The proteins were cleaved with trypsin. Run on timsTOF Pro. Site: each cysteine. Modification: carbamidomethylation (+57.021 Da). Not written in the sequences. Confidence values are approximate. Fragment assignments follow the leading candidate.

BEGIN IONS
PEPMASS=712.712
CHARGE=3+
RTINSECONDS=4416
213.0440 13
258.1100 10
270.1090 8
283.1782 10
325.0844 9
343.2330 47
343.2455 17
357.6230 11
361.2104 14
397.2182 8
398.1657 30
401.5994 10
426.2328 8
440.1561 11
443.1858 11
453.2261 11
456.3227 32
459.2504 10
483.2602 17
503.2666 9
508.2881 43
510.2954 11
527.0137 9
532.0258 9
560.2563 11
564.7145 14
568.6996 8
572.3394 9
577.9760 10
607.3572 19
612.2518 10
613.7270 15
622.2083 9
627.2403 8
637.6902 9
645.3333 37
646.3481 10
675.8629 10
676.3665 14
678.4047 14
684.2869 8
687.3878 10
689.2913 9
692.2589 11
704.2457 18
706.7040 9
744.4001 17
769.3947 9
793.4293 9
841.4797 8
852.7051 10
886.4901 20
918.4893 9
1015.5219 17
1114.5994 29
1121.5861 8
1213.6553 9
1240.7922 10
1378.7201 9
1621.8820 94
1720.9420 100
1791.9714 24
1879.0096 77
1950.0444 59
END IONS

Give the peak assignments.
343.23 is y(3) +PVK, 456.32 is y(4) +I, 886.49 is y(8), 1015.52 is y(9) +E, 1114.60 is y(10) +V, 1213.66 is y(11) +V, 675.86 is y(12)++ +H, 1621.88 is y(15) +GTI, 1720.94 is y(16) +V, 1791.97 is y(17) +A, 1879.01 is y(18) +S, 1950.04 is y(19) +A, 258.11 is b(3) +GEA, 1121.59 is b(12), 398.17 is b(5)-H2O, 453.23 is b(10)-H2O++, 706.70 is precursor-H2O+++, 676.37 is y(12)++ M+1

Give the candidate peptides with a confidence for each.
GEASAVGTIHVVESIDDIPVK
How sure: 0.99

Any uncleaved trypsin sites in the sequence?
The peptide contains none.

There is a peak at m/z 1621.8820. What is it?
The peak at m/z 1621.8820 belongs to y(15), i.e. the last 15 residues (GTIHVVESIDDIPVK), charge 1+.

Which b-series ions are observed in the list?
b3 and b12.

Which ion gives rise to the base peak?
That peak, m/z 1720.9420, is y(16): the last 16 residues (VGTIHVVESIDDIPVK), charge 1+.